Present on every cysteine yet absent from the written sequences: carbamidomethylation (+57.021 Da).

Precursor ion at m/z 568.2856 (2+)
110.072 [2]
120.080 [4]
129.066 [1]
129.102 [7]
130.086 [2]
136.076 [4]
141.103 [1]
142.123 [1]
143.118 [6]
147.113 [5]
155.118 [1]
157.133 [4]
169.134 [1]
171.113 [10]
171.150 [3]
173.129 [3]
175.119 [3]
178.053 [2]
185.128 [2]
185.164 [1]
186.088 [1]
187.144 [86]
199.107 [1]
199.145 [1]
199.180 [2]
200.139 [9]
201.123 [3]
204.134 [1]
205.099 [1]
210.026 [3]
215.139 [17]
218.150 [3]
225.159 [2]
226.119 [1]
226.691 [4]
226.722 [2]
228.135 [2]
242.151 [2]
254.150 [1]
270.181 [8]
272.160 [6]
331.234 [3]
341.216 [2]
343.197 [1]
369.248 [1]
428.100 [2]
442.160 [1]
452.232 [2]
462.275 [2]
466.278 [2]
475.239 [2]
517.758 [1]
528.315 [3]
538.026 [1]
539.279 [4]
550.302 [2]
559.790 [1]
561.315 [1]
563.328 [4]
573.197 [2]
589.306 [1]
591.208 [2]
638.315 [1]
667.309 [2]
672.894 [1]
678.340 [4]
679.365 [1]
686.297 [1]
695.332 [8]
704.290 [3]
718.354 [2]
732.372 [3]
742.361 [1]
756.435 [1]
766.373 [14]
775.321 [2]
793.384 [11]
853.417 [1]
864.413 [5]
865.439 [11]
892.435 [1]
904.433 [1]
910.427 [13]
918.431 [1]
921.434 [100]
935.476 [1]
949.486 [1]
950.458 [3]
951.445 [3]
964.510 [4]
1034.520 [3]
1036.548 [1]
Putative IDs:
1) TLGADDTMLAK: 99%
Calculated mass: 1134.5591 Da; Error: -2.1 ppm; Bonds covered: 10 of 10; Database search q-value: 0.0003; Source protein: Phosphorylase b kinase regulatory subunit alpha, skeletal muscle isoform (PHKA1, P46020); Protein positions: 1168-1178; Species: Homo sapiens; Neutral mass: 1134.557 Da
Peak assignments: y1 (147.11) | y2 (218.15) | y3 (331.23) | y4 (462.28) | y5 (563.33) | y6 (678.34) | y7 (793.38) | y8 (864.41) | y9 (921.43) | y10 (1034.52) | y10++ (517.76) | b2 (215.14) | b3 (272.16) | b4 (343.20) | b9 (918.43) | y1-H2O (129.10) | y1-NH3 (130.09) | y2-H2O (200.14) | y2-NH3 (201.12) | b3-H2O (254.15) | a2 (187.14) | int GA (129.07) | int LG-CO (143.12) | int LA-CO (157.13) | int LG (171.11) | int LA (185.13) | int LGA (242.15)

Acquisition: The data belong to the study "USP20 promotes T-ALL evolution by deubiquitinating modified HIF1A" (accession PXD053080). This one is from Homo sapiens. Recorded for this sample: material: cell lysate immunoprecipitate; genotype: USP20-Flag overexpression; treatment: control IgG pull-down. Proteins were subjected to digestion with trypsin. Recorded on Orbitrap Exploris 480. These are deconvoluted peaks, so an ion of higher charge, the precursor included, can appear at its 1+ m/z.